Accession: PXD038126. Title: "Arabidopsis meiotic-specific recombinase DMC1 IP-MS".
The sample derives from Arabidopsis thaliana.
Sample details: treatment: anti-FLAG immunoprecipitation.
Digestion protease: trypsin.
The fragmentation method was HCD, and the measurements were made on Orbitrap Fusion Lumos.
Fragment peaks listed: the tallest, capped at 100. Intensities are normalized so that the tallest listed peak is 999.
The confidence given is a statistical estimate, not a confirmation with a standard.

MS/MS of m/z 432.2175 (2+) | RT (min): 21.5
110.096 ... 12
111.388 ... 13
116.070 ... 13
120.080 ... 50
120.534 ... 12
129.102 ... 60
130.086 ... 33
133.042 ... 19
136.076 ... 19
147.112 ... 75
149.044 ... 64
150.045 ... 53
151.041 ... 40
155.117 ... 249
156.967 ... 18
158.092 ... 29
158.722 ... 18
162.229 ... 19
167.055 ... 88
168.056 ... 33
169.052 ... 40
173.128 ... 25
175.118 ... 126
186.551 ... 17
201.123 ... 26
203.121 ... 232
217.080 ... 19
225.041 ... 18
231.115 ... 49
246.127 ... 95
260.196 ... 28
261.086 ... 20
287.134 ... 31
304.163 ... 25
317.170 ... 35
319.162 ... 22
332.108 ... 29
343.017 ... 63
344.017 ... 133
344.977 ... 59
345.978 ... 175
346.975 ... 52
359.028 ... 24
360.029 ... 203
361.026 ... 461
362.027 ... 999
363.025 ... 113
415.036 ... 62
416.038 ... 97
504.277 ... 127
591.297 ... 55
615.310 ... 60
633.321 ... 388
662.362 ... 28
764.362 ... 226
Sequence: VMESIER (high)
PTMs: none
Cleavages seen: 5 of 6
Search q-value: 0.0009
Residues whose order the peaks leave open: S4-I5
Peaks accounted for: 175.118 is y1 +R; 304.163 is y2 +E; 504.277 is y4 +SI; 633.321 is y5 +E; 764.362 is y6 +M; 231.115 is b2 +VM; 158.092 is y1-17; 287.134 is y2-17; 615.310 is y5-18; 203.121 is a2